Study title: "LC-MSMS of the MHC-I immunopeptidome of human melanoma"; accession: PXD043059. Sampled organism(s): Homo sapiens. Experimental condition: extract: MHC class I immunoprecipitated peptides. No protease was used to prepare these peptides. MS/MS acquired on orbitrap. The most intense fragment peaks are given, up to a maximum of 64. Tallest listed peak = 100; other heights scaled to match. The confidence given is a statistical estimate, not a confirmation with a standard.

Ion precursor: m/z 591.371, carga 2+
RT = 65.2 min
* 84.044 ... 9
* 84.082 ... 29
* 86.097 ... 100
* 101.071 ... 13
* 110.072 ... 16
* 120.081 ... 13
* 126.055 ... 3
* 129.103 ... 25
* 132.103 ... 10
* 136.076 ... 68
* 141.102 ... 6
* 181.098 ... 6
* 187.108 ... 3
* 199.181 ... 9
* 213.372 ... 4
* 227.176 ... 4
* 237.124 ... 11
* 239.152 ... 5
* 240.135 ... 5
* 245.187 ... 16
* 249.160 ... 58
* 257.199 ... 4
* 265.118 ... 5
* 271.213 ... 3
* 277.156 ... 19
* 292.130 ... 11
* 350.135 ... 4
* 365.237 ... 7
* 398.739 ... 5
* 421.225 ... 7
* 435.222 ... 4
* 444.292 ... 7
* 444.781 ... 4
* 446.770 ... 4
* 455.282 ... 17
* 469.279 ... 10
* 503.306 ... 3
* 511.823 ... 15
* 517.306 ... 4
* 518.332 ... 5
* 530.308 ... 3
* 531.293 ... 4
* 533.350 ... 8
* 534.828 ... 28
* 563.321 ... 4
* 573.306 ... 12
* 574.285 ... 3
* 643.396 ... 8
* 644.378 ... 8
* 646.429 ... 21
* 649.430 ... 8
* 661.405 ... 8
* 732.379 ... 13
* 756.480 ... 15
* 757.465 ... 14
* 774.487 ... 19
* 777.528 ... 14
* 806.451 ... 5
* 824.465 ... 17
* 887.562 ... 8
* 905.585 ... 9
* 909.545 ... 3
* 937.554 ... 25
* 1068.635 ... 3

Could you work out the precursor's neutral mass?
The calculation (m/z − 1.00728) × 2 returns 1180.727 Da.

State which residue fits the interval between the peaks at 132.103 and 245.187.
A gap of 113.084 fits leucine or isoleucine (L/I), residue mass 113.084.

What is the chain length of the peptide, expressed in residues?
9 residues in total.

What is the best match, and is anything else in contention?
IYQKKYLLL - 99%

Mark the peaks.
imm Q-NH3 at 84.04, imm K-NH3 at 84.08, imm L/I at 86.10, imm Q at 101.07, y(1) at 132.10, imm Y at 136.08, y(2)-H2O at 227.18, y(2) at 245.19, a(2) at 249.16, KK internal at 257.20, b(2) at 277.16, YQ internal at 292.13, y(7)-NH3++ at 444.78, b(7)++ at 469.28, b(8)-NH3++ at 517.31, KYLL internal at 518.33, KKYL internal at 533.35, y(8)++ at 534.83, b(5)-H2O at 643.40, b(5)-NH3 at 644.38, y(5) at 649.43, b(5) at 661.41, y(6) at 777.53, b(6)-H2O at 806.45, b(6) at 824.47, y(7) at 905.59, b(7) at 937.55

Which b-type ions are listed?
b2, b5, b6 and b7.